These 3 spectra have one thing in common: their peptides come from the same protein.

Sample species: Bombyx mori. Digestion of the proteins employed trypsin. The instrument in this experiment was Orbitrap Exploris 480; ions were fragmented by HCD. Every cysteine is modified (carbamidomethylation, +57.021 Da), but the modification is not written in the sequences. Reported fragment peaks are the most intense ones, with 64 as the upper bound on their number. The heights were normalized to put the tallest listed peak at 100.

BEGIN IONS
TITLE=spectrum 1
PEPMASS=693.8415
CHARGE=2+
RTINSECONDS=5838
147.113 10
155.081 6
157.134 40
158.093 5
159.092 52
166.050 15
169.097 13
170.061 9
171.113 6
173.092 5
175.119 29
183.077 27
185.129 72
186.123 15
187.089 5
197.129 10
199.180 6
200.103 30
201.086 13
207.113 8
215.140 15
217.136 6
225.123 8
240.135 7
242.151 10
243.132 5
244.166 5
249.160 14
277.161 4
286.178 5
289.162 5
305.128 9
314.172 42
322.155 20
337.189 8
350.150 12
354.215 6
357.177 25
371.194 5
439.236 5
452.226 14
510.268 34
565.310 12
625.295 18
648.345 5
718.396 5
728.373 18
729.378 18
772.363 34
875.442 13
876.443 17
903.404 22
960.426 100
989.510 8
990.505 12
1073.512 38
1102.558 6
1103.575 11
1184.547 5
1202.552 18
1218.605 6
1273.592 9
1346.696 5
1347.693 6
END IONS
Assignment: LAELGMFDAYTR
Assignment confidence: 99%
Other possibilities: nothing close
Identified fragments: y8+ at 960.426, b2+ at 185.129, b3+ at 314.172, a2+ at 157.134, y9+ at 1073.512, y4+ at 510.268, y6+ at 772.363, y1+ at 175.119, int. AE-H2O at 183.077, y7+ at 903.404, y5+ at 625.295, y10+ at 1202.552, int. EL-CO at 215.140, int. AE at 201.086, y11+ at 1273.592, int. EL-H2O at 225.123, int. LG at 171.113, y10-H2O+ at 1184.547, int. AE-CO at 173.092, int. EL at 243.132, y1-NH3+ at 158.093, int. AELG at 371.194, a3+ at 286.178

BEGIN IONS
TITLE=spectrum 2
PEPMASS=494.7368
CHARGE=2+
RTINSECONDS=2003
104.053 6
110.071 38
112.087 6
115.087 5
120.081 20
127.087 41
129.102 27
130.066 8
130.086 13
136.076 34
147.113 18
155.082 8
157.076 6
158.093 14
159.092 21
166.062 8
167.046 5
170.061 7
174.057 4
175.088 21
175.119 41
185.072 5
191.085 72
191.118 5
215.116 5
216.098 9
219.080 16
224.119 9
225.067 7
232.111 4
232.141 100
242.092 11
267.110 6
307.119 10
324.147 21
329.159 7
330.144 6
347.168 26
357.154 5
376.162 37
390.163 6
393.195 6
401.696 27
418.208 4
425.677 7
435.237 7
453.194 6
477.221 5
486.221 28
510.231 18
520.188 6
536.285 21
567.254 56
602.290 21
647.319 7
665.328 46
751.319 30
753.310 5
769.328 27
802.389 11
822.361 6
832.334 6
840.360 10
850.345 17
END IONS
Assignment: WHETPYR
Assignment confidence: 99%
Other possibilities: nothing close
Identified fragments: y5+ at 665.328, y1+ at 175.119, immonium H at 110.071, immonium Y at 136.076, prec-NH3++ at 486.221, y6++ at 401.696, b2+ at 324.147, immonium W at 159.092, y4+ at 536.285, y1-NH3+ at 158.093, y6+ at 802.389, y5-H2O+ at 647.319, y3+ at 435.237, immonium R-NH3 at 112.087, b3+ at 453.194, y3-NH3+ at 418.208

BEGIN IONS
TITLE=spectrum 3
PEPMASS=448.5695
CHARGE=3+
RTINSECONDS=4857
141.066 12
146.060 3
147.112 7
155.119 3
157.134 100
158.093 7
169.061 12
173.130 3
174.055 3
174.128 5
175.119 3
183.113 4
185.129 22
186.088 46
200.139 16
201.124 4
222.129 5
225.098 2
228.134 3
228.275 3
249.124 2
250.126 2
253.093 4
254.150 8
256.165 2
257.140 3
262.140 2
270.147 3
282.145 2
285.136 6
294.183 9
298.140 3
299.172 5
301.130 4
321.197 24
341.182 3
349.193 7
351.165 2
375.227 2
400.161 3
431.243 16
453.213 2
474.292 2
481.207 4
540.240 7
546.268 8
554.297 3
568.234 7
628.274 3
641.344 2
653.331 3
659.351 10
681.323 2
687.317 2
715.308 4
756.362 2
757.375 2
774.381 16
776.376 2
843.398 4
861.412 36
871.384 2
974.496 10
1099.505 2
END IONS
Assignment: AIANLSDLDHFK
Assignment confidence: 99%
Other possibilities: nothing close
Identified fragments: a2+ at 157.134, int. AN at 186.088, y7+ at 861.412, b2+ at 185.129, y3+ at 431.243, int. NL-CO at 200.139, y6+ at 774.381, y8+ at 974.496, y5+ at 659.351, y2+ at 294.183, y4+ at 546.268, int. AN-CO at 158.093, y1+ at 147.112, int. HF at 285.136, int. IAN at 299.172, int. LS-H2O at 183.113, int. DLDH at 481.207, int. LS at 201.124, y7-H2O+ at 843.398, int. DH at 253.093, int. NL at 228.134, int. HF-CO at 257.140, int. DHF at 400.161, int. LS-CO at 173.130, b3+ at 256.165, y5-H2O+ at 641.344, int. DH-CO at 225.098, y6-H2O+ at 756.362

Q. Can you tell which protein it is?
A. Glutaminyl-peptide cyclotransferase (A0A8R2GA92).

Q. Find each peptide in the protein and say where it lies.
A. AIANLSDLDHFK (44-55), WHETPYR (202-208), LAELGMFDAYTR (254-265).

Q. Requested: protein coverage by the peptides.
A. Out of 342 residues, 31; that is 9%.